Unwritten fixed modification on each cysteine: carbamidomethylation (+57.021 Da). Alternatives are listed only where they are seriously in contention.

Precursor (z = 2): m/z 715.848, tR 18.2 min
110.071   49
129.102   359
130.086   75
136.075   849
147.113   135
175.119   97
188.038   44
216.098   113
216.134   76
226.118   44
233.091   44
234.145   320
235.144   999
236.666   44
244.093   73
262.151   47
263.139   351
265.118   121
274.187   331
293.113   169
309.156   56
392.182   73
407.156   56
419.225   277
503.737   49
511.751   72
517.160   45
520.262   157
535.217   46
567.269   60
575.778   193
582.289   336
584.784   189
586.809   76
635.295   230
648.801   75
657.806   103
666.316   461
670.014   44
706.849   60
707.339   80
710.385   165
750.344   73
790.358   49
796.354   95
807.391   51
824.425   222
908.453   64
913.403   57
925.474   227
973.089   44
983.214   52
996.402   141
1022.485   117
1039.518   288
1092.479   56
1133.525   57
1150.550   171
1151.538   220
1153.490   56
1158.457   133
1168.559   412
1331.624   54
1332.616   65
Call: VYENTNKYGQSK (0.99)
Elemental formula: C62H95N17O22 | Calculated mass: 1429.6838 Da | Intensity explained: 77% | Backbone bonds with an ion: 10 of 11 | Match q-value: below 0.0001
Peak annotations:
110.071   49 n/a
129.102   359 y1-H2O
130.086   75 y1-NH3
136.075   849 imm. Y
147.113   135 y1
175.119   97 n/a
188.038   44 n/a
216.098   113 int(NT)
216.134   76 y2-H2O
226.118   44 n/a
233.091   44 n/a
234.145   320 y2
235.144   999 a2
236.666   44 n/a
244.093   73 int(EN)
262.151   47 n/a
263.139   351 b2
265.118   121 int(YE-CO)
274.187   331 n/a
293.113   169 int(YE)
309.156   56 n/a
392.182   73 b3
407.156   56 int(YEN)
419.225   277 y4
503.737   49 n/a
511.751   72 y9-NH3++
517.160   45 n/a
520.262   157 y9++
535.217   46 n/a
567.269   60 n/a
575.778   193 y10-H2O++
582.289   336 y5
584.784   189 y10++
586.809   76 n/a
635.295   230 n/a
648.801   75 n/a
657.806   103 y11-NH3++
666.316   461 y11++
670.014   44 n/a
706.849   60 precursor-H2O++
707.339   80 precursor-NH3++
710.385   165 y6
750.344   73 n/a
790.358   49 n/a
796.354   95 n/a
807.391   51 n/a
824.425   222 y7
908.453   64 y8-NH3
913.403   57 n/a
925.474   227 y8
973.089   44 n/a
983.214   52 n/a
996.402   141 n/a
1022.485   117 y9-NH3
1039.518   288 y9
1092.479   56 n/a
1133.525   57 n/a
1150.550   171 y10-H2O
1151.538   220 y10-NH3
1153.490   56 n/a
1158.457   133 n/a
1168.559   412 y10
1331.624   54 y11
1332.616   65 y11 isotope

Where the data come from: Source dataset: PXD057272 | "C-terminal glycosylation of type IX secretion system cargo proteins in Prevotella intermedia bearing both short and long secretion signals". Species sampled: Prevotella intermedia ATCC 25611 = DSM 20706. Recorded for this sample: strain: ATCC 25611; medium: brain-heart infusion and tryptic soy broth with hemin, vitamin K and cysteine; time: 24 h growth. The protease used was trypsin. The experiment used Orbitrap Fusion Lumos as its mass spectrometer.